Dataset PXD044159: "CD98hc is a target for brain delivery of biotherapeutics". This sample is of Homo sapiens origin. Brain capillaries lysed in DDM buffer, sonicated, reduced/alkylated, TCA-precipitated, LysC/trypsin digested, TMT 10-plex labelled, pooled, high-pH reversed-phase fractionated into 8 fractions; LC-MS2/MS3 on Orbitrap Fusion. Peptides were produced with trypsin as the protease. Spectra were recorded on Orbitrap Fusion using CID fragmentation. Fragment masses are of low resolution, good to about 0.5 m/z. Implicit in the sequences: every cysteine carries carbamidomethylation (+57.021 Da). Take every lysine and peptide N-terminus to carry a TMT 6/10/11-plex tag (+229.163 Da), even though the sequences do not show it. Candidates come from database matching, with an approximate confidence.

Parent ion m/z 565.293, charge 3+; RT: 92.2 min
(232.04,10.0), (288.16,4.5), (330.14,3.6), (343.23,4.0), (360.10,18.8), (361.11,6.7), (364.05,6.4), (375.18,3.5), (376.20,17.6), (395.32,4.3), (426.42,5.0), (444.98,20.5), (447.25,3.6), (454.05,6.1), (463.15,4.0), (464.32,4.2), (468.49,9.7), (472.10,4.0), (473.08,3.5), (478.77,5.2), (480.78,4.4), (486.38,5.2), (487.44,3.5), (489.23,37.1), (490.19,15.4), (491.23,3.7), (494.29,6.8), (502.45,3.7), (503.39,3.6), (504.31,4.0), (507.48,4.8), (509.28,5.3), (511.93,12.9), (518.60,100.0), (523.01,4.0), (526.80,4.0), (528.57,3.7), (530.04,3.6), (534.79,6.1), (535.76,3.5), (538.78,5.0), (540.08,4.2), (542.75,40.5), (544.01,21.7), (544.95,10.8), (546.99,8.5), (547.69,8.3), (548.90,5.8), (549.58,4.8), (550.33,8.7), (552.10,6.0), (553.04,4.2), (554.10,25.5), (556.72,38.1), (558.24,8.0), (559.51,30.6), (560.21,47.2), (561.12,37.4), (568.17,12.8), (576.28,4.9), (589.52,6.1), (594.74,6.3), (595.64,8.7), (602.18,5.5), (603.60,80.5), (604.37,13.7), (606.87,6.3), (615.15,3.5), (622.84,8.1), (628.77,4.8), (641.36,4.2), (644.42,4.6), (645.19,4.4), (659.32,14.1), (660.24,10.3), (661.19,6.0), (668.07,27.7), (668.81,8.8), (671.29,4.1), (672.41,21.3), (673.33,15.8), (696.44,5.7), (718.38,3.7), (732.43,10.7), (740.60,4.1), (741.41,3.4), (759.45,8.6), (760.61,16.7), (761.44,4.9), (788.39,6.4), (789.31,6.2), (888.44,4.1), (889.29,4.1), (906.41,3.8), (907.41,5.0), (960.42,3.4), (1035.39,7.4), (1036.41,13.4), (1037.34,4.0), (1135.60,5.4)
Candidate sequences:
1. ISEISM[Oxidation]EVAEQGR	near certain
PTMs: oxidation on M6; Intensity explained: 44%; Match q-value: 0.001; From protein: Laminin subunit alpha-2 (LAMA2, P24043); Position in protein: 1354-1366; Protein's organism: Homo sapiens
What each peak is:
  232.04 y2
  330.14 y6++
  343.23 b1
  360.10 y3
  361.11 y3 isotope
  444.98 b6-H2O++
  468.49 y8++
  489.23 y4
  490.19 y4 isotope
  511.93 y9++
  518.60 b7++
  560.21 y5
  568.17 y10++ or b8++
  603.60 b9++
  659.32 y6
  668.07 b10++
  672.41 b4
  759.45 b5
  760.61 b12++
  788.39 y7
  888.44 b6-H2O
  906.41 b6
  1135.60 y10